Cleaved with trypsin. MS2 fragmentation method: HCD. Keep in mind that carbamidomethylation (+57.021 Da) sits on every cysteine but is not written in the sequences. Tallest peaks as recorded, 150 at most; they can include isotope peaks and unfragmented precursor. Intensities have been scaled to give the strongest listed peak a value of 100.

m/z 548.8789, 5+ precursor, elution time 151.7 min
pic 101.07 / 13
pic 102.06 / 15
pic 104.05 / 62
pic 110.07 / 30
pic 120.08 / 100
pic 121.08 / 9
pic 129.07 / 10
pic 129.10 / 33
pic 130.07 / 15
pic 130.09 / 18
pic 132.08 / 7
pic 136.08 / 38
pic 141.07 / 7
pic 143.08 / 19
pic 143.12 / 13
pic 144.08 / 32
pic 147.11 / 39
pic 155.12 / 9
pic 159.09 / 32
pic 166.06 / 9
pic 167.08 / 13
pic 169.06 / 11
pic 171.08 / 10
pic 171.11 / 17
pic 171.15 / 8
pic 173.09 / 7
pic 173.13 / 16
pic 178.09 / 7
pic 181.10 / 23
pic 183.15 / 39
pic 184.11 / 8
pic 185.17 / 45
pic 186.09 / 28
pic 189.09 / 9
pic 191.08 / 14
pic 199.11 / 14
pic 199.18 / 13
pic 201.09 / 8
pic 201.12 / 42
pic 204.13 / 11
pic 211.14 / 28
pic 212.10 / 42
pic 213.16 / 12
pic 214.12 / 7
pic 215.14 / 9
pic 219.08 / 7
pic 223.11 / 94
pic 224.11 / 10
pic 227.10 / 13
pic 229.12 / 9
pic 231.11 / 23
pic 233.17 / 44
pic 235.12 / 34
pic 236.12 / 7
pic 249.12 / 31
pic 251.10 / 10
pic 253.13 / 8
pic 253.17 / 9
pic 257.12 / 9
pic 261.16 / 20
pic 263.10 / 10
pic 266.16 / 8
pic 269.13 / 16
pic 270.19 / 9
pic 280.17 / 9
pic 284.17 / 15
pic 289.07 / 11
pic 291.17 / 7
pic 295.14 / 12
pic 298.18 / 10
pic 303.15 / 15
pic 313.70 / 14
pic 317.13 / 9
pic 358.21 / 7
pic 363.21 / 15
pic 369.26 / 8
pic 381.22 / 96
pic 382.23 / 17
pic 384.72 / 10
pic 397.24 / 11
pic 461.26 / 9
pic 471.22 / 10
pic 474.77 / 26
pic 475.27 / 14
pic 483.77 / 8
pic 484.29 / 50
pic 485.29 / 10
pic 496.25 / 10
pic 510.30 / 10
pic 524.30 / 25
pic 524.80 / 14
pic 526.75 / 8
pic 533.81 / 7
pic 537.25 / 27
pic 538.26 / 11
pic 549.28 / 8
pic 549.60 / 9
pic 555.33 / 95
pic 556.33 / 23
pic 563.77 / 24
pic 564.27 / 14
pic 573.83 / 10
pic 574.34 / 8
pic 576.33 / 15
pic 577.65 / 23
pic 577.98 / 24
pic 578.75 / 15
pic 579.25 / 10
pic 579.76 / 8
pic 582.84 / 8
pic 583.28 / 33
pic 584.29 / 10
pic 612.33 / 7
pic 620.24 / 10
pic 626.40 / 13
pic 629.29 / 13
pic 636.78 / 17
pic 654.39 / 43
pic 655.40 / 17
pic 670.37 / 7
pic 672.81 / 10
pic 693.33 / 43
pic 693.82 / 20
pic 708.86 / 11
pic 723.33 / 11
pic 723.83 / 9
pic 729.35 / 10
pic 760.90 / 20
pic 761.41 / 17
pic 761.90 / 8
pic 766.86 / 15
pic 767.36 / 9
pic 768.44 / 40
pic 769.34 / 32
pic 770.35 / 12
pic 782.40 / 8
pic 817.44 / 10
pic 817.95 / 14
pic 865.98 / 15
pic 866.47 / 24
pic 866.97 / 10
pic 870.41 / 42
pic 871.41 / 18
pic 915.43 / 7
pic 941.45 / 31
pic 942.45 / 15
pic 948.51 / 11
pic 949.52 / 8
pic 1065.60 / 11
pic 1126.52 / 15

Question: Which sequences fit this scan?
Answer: IRVN[+0.9840]AVNPTVVMTSMGQATWSDPHK
Confidence in the match: 99%
Other possibilities: none found

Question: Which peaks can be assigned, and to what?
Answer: 101.07 [immonium Q]; 104.05 [immonium M]; 110.07 [immonium H]; 129.10 [y1-H2O]; 130.09 [y1-NH3]; 147.11 [y1]; 159.09 [immonium W]; 253.17 [b2-NH3]; 257.12 [y6+++]; 266.16 [y2-H2O]; 270.19 [b2]; 280.17 [int(PTV-H2O)]; 284.17 [y2]; 298.18 [int(PTV)]; 317.13 [int(MGQ)]; 363.21 [y3-H2O]; 369.26 [b3]; 381.22 [y3]; 382.23 [y3 isotope]; 384.72 [b7++]; 397.24 [int(PTVV)]; 471.22 [y8++]; 474.77 [b9-H2O++]; 475.27 [b9-H2O++ isotope]; 483.77 [b9++]; 484.29 [b4]; 485.29 [b4 isotope]; 496.25 [y4]; 524.30 [b10-H2O++]; 524.80 [b10-H2O++ isotope]; 526.75 [y9-NH3++]; 555.33 [b5]; 556.33 [b5 isotope]; 563.77 [y10++]; 564.27 [y10++ isotope]; 573.83 [b11-H2O++]; 574.34 [b11-H2O++ isotope]; 582.84 [b11++]; 583.28 [y5]; 584.29 [y5 isotope]; 629.29 [y11++]; 654.39 [b6]; 655.40 [b6 isotope]; 672.81 [y12++]; 723.33 [y13++]; 723.83 [y13++ isotope]; 729.35 [y20+++]; 768.44 [b7]; 870.41 [y7]; 871.41 [y7 isotope]; 941.45 [y8]; 942.45 [y8 isotope]; 948.51 [b9-H2O]; 949.52 [b9-H2O isotope]; 1065.60 [b10]; 1126.52 [y10]